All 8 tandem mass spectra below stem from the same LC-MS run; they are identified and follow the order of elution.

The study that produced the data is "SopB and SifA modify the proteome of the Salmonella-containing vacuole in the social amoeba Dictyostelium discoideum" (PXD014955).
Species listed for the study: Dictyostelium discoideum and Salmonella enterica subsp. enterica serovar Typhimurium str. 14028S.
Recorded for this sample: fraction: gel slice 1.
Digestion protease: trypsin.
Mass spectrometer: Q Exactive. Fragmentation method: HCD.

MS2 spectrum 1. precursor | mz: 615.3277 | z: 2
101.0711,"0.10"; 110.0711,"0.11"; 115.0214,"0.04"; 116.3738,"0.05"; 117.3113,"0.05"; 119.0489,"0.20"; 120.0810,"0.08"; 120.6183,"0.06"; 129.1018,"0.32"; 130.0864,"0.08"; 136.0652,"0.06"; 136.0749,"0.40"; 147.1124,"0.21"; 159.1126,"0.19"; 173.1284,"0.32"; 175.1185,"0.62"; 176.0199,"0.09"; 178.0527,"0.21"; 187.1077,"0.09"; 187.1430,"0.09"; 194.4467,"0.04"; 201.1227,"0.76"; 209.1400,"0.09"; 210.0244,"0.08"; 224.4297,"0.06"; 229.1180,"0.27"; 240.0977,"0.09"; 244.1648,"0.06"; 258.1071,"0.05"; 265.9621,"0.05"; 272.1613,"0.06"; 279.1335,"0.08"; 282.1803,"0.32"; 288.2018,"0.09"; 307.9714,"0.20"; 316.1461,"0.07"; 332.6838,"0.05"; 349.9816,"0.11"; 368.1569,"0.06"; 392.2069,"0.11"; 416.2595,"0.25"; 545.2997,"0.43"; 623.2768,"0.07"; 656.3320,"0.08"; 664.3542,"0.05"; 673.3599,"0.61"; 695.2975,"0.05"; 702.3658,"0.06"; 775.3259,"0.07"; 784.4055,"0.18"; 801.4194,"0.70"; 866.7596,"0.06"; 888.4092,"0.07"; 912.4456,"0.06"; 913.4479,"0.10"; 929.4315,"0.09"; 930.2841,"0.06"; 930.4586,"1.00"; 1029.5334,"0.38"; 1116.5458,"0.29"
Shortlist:
  LSVEQQEQIR [99%]
Neutral mass: 1228.641 Da
Identified fragments:
m/z 175.1185: y1 +R
m/z 288.2018: y2 +I
m/z 416.2595: y3 +Q
m/z 545.2997: y4 +E
m/z 673.3599: y5 +Q
m/z 801.4194: y6 +Q
m/z 930.4586: y7 +E
m/z 1029.5334: y8 +V
m/z 201.1227: b2 +LS
m/z 656.3320: y5-NH3
m/z 392.2069: y6-H2O++
m/z 912.4456: y7-H2O
m/z 282.1803: b3-H2O
m/z 173.1284: a2
m/z 159.1126: int. SV-CO
m/z 187.1077: int. SV
m/z 229.1180: int. VE
m/z 240.0977: int. EQ-H2O
m/z 258.1071: int. EQ
m/z 316.1461: int. SVE
m/z 101.0711: Imm-Q

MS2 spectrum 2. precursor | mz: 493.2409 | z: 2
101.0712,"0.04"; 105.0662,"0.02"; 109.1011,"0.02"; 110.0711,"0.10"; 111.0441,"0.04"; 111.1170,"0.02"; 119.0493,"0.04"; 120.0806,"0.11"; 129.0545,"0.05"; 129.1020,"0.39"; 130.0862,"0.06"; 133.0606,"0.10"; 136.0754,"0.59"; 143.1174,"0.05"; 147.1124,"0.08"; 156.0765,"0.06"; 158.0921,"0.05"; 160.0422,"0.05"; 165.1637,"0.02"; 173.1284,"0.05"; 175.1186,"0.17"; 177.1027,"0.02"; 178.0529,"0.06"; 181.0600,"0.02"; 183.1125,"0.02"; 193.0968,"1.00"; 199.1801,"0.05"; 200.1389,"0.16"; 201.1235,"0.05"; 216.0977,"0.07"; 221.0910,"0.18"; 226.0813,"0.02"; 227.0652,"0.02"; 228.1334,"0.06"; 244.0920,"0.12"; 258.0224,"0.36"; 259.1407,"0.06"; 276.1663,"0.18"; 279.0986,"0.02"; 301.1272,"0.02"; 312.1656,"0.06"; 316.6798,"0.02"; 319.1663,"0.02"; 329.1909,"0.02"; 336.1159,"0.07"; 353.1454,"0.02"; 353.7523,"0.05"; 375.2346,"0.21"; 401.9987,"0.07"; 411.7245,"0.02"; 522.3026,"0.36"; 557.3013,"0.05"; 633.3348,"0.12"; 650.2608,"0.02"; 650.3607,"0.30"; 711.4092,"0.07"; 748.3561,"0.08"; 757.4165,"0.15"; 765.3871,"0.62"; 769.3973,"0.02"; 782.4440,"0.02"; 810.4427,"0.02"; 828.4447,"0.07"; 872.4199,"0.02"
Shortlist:
  GYDQFVTR [99%]
Neutral mass: 984.467 Da
Identified fragments:
m/z 175.1186: y1 +R
m/z 276.1663: y2 +T
m/z 375.2346: y3 +V
m/z 522.3026: y4 +F
m/z 650.3607: y5 +Q
m/z 765.3871: y6 +D
m/z 221.0910: b2 +GY
m/z 336.1159: b3 +D
m/z 158.0921: y1-NH3
m/z 259.1407: y2-NH3
m/z 633.3348: y5-NH3
m/z 316.6798: y5-H2O++
m/z 748.3561: y6-NH3
m/z 193.0968: a2
m/z 173.1284: int. VT-CO
m/z 183.1125: int. VT-H2O
m/z 201.1235: int. VT
m/z 216.0977: int. DQ-CO
m/z 244.0920: int. DQ
m/z 279.0986: int. YD
m/z 101.0712: Imm-Q
m/z 120.0806: Imm-F
m/z 136.0754: Imm-Y

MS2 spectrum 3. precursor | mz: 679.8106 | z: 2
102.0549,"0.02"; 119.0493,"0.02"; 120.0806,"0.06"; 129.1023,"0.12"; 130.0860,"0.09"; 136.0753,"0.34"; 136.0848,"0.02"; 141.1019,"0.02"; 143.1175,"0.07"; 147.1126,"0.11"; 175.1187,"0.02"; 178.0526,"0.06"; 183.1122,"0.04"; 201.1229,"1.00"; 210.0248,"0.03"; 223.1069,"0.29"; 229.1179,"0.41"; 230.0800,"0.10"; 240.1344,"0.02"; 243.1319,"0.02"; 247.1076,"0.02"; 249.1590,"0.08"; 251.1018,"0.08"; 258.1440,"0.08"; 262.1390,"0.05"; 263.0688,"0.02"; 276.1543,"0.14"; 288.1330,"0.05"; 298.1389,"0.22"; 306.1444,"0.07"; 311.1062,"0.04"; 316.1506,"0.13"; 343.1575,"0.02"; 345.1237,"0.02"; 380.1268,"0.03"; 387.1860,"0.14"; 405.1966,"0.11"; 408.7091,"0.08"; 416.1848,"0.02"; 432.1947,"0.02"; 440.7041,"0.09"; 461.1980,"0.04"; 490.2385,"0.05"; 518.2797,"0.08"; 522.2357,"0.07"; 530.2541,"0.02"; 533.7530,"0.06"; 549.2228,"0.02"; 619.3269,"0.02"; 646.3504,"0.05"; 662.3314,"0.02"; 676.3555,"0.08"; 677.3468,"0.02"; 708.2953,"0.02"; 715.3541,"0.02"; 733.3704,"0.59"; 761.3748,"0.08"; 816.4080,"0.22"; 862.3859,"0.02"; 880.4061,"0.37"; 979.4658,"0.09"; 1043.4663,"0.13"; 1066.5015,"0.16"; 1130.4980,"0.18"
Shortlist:
  DLSYM(ox)GGTIEEK [99%]
Neutral mass: 1357.607 Da
Identified fragments:
m/z 147.1126: y1 +K
m/z 276.1543: y2 +E
m/z 405.1966: y3 +E
m/z 518.2797: y4 +I
m/z 619.3269: y5 +T
m/z 676.3555: y6 +G
m/z 733.3704: y7 +G
m/z 880.4061: y8 +M(ox)
m/z 440.7041: y8++
m/z 1043.4663: y9 +Y
m/z 522.2357: y9++
m/z 1130.4980: y10 +S
m/z 229.1179: b2 +DL
m/z 316.1506: b3 +S
m/z 129.1023: y1-H2O
m/z 130.0860: y1-NH3
m/z 258.1440: y2-H2O
m/z 387.1860: y3-H2O
m/z 715.3541: y7-H2O
m/z 816.4080: y8-CH4SO
m/z 862.3859: y8-H2O
m/z 408.7091: y8-CH4SO++
m/z 432.1947: y8-NH3++
m/z 979.4658: y9-CH4SO
m/z 490.2385: y9-CH4SO++
m/z 1066.5015: y10-CH4SO
m/z 298.1389: b3-H2O
m/z 461.1980: b4-H2O
m/z 201.1229: a2
m/z 223.1069: int. SY-CO
m/z 243.1319: int. IE
m/z 251.1018: int. SY
m/z 311.1062: int. YM(ox)
m/z 102.0549: Imm-E
m/z 136.0753: Imm-Y

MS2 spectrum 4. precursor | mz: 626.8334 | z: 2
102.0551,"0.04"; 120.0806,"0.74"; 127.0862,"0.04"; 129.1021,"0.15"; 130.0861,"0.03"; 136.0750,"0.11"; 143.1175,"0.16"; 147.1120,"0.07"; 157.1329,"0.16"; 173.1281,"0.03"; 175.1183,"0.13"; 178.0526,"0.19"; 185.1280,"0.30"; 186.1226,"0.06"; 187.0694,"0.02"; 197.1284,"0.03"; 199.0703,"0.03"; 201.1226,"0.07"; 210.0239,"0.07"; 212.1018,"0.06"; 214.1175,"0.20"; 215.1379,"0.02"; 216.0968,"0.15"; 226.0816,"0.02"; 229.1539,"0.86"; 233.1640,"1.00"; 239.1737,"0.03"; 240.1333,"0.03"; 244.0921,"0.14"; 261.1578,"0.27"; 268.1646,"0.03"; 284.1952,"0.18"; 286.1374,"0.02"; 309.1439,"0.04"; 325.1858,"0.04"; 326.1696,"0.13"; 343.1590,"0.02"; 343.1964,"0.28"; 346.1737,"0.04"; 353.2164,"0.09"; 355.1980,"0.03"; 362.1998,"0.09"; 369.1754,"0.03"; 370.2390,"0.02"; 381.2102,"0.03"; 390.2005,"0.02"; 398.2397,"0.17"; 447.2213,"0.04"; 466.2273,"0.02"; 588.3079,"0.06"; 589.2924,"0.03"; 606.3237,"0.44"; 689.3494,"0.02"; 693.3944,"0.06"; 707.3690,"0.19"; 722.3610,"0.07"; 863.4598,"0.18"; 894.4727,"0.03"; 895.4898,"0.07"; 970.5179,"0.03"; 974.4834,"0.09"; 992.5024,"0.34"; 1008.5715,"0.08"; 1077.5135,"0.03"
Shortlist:
  FIEGVTPFTNK [99%]
Neutral mass: 1251.652 Da
Identified fragments:
m/z 147.1120: y1 +K
m/z 362.1998: y3 +TN
m/z 606.3237: y5 +PF
m/z 707.3690: y6 +T
m/z 863.4598: y8 +GV
m/z 261.1578: b2 +FI
m/z 390.2005: b3 +E
m/z 447.2213: b4 +G
m/z 992.5024: b9
m/z 129.1021: y1-H2O
m/z 130.0861: y1-NH3
m/z 588.3079: y5-H2O
m/z 589.2924: y5-NH3
m/z 233.1640: a2
m/z 173.1281: int. VT-CO
m/z 187.0694: int. EG
m/z 201.1226: int. VT
m/z 216.0968: int. TN
m/z 286.1374: int. EGV
m/z 346.1737: int. TPF
m/z 355.1980: int. GVTP
m/z 102.0551: Imm-E
m/z 120.0806: Imm-F

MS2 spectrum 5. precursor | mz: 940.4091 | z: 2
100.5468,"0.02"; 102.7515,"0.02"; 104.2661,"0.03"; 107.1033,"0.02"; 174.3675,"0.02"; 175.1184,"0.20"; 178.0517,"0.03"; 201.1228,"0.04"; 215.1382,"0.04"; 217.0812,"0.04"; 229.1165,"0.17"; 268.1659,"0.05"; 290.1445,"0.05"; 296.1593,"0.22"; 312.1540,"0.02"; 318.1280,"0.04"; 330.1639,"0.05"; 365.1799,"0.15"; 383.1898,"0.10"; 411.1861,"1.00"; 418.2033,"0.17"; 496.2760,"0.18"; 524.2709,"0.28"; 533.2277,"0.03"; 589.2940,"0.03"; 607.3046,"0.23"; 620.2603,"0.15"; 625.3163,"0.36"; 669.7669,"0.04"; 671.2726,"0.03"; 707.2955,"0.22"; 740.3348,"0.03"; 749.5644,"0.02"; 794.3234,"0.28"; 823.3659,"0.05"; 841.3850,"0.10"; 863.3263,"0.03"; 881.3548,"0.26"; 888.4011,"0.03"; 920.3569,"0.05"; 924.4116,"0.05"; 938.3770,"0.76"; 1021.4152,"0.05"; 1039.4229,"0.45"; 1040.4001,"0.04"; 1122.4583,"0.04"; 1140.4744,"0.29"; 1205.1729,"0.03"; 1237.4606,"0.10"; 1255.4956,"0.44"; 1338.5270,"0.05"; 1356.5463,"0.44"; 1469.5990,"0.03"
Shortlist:
  (pyro)-QALDLTDTTGSSSSDQDR [99%]
Neutral mass: 1878.804 Da
Identified fragments:
m/z 175.1184: y1 +R
m/z 290.1445: y2 +D
m/z 418.2033: y3 +Q
m/z 533.2277: y4 +D
m/z 620.2603: y5 +S
m/z 707.2955: y6 +S
m/z 794.3234: y7 +S
m/z 881.3548: y8 +S
m/z 938.3770: y9 +G
m/z 1039.4229: y10 +T
m/z 1140.4744: y11 +T
m/z 1255.4956: y12 +D
m/z 1356.5463: y13 +T
m/z 296.1593: b3 +(pyro)-QAL
m/z 411.1861: b4 +D
m/z 524.2709: b5 +L
m/z 625.3163: b6 +T
m/z 841.3850: b8 +DT
m/z 1021.4152: y10-H2O
m/z 1122.4583: y11-H2O
m/z 1338.5270: y13-H2O
m/z 669.7669: y13-H2O++
m/z 607.3046: b6-H2O
m/z 268.1659: a3
m/z 383.1898: a4
m/z 496.2760: a5
m/z 201.1228: int. LD-CO
m/z 215.1382: int. LT
m/z 217.0812: int. TD
m/z 229.1165: int. LD
m/z 312.1540: int. DLT-H2O
m/z 318.1280: int. TDT
m/z 330.1639: int. DLT

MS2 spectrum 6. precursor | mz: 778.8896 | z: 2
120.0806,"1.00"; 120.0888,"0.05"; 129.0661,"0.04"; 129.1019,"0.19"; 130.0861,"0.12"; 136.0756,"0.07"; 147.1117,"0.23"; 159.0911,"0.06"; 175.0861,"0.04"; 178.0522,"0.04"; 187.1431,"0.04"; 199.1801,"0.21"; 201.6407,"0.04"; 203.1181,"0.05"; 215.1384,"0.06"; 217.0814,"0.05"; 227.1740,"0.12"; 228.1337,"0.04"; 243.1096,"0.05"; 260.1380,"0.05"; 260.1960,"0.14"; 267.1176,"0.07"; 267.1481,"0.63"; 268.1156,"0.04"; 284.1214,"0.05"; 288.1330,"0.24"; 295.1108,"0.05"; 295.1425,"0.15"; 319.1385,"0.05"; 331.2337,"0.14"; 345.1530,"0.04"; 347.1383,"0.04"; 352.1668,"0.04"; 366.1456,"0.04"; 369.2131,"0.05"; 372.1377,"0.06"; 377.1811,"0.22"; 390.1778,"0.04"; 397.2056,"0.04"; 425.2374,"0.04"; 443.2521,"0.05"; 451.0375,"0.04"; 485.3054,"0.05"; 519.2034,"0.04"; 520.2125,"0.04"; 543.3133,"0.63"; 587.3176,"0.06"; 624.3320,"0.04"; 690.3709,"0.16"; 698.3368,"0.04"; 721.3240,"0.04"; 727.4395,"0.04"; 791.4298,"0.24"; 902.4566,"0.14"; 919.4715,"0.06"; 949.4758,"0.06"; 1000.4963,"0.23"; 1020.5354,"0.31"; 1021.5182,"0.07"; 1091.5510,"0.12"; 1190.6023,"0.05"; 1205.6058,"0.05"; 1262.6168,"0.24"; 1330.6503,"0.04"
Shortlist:
  FFGNATQTFPDALK [99%]
Neutral mass: 1555.765 Da
Identified fragments:
m/z 147.1117: y1 +K
m/z 260.1960: y2 +L
m/z 331.2337: y3 +A
m/z 543.3133: y5 +PD
m/z 690.3709: y6 +F
m/z 791.4298: y7 +T
m/z 919.4715: y8 +Q
m/z 1020.5354: y9 +T
m/z 1205.6058: y11 +NA
m/z 1262.6168: y12 +G
m/z 295.1425: b2 +FF
m/z 352.1668: b3 +G
m/z 129.1019: y1-H2O
m/z 130.0861: y1-NH3
m/z 902.4566: y8-NH3
m/z 520.2125: b5-NH3
m/z 267.1481: a2
m/z 243.1096: int. GNA
m/z 284.1214: int. PDA
m/z 319.1385: int. FGN
m/z 377.1811: int. QTF
m/z 390.1778: int. FGNA
m/z 397.2056: int. PDAL
m/z 120.0806: Imm-F

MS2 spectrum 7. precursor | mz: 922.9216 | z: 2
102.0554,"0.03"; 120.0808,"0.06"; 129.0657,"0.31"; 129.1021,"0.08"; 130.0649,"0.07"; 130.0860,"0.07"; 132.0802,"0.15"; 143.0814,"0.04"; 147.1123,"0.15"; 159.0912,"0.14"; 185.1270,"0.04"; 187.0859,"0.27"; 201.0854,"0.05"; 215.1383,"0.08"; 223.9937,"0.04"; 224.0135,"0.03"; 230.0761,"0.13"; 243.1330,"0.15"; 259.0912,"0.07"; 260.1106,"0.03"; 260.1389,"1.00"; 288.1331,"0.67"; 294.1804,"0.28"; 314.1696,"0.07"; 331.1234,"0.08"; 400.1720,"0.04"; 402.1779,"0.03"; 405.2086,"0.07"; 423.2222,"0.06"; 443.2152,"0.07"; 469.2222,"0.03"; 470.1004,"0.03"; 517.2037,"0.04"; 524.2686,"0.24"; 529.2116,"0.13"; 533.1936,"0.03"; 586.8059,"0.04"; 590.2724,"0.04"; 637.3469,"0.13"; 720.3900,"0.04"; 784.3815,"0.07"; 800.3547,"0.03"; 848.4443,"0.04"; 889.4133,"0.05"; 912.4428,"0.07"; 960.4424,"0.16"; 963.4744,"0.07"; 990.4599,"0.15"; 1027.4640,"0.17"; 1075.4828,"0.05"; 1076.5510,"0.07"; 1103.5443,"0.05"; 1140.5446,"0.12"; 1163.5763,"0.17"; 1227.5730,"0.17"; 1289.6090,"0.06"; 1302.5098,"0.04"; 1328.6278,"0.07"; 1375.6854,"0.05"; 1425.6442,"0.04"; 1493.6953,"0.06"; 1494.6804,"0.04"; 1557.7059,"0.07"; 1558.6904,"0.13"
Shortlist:
  TWNDTSLDQM(ox)LTEFK [99%]
Neutral mass: 1843.829 Da
Identified fragments:
m/z 147.1123: y1 +K
m/z 294.1804: y2 +F
m/z 423.2222: y3 +E
m/z 524.2686: y4 +T
m/z 637.3469: y5 +L
m/z 784.3815: y6 +M(ox)
m/z 912.4428: y7 +Q
m/z 1027.4640: y8 +D
m/z 1140.5446: y9 +L
m/z 1227.5730: y10 +S
m/z 1328.6278: y11 +T
m/z 1557.7059: y13 +ND
m/z 288.1331: b2 +TW
m/z 402.1779: b3 +N
m/z 517.2037: b4 +D
m/z 129.1021: y1-H2O
m/z 130.0860: y1-NH3
m/z 405.2086: y3-H2O
m/z 720.3900: y6-CH4SO
m/z 848.4443: y7-CH4SO
m/z 963.4744: y8-CH4SO
m/z 1076.5510: y9-CH4SO
m/z 1425.6442: y12-H2O
m/z 1493.6953: y13-CH4SO
m/z 800.3547: b7-H2O
m/z 260.1389: a2
m/z 215.1383: int. LT
m/z 230.0761: int. ND
m/z 331.1234: int. NDT
m/z 102.0554: Imm-E
m/z 120.0808: Imm-F
m/z 159.0912: Imm-W

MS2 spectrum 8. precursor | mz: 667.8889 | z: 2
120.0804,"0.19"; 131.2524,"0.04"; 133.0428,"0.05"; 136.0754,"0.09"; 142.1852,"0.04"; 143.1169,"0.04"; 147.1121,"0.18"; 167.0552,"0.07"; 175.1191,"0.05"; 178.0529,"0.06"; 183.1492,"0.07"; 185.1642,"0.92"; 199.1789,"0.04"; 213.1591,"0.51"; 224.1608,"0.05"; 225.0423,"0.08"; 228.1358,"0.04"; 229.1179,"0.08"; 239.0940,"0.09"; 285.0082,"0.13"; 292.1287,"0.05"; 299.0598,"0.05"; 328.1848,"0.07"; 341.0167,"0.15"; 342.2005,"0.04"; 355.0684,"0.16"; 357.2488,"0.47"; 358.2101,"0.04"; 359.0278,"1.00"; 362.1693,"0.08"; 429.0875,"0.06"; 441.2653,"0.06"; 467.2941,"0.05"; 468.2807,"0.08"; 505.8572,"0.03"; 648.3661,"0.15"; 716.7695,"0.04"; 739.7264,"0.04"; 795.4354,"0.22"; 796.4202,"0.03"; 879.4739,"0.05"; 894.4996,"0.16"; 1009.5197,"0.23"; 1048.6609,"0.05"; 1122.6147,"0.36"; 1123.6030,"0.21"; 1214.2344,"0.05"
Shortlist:
  VILDVFYQPLK [99%]
Neutral mass: 1333.763 Da
Identified fragments:
m/z 147.1121: y1 +K
m/z 357.2488: y3 +PL
m/z 648.3661: y5 +YQ
m/z 795.4354: y6 +F
m/z 894.4996: y7 +V
m/z 1009.5197: y8 +D
m/z 1122.6147: y9 +L
m/z 213.1591: b2 +VI
m/z 441.2653: b4 +LD
m/z 467.2941: y4-H2O
m/z 468.2807: y4-NH3
m/z 185.1642: a2
m/z 229.1179: int. LD
m/z 292.1287: int. YQ
m/z 328.1848: int. LDV
m/z 342.2005: int. ILD
m/z 362.1693: int. DVF
m/z 120.0804: Imm-F
m/z 136.0754: Imm-Y